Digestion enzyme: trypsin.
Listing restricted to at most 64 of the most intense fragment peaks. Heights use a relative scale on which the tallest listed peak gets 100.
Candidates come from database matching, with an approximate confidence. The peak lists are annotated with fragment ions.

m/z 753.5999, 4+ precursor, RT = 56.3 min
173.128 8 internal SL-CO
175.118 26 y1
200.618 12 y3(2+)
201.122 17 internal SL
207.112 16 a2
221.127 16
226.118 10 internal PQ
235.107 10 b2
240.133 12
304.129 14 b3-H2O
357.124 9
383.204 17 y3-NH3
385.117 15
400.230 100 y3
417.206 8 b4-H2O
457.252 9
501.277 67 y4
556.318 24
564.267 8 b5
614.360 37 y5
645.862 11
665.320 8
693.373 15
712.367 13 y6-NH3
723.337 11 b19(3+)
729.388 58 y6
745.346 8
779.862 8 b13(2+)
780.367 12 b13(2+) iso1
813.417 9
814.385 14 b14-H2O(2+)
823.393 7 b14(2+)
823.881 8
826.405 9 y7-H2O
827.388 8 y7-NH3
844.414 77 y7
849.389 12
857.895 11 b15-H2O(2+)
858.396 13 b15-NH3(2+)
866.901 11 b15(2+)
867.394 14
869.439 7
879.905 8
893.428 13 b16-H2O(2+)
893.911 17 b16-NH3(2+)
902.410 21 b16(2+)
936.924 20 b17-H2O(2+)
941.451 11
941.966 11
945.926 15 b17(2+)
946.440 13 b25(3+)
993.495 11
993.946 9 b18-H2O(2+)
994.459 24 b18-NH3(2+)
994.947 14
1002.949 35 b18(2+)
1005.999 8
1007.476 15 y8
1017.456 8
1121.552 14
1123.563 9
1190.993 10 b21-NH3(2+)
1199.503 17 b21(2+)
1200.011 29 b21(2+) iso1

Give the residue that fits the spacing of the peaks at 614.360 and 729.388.
The step is 115.028; aspartate (D) has residue mass 115.027 and matches it.

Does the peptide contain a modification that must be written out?
Negative.

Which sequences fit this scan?
  FSSLEKPQFDHQNSSASNYDDLTPQR (0.99)

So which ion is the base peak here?
You are looking at y3 at m/z 400.230, which corresponds to the last 3 residues (PQR), charge 1+.

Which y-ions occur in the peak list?
y1, y3, y4, y5, y6, y7 and y8.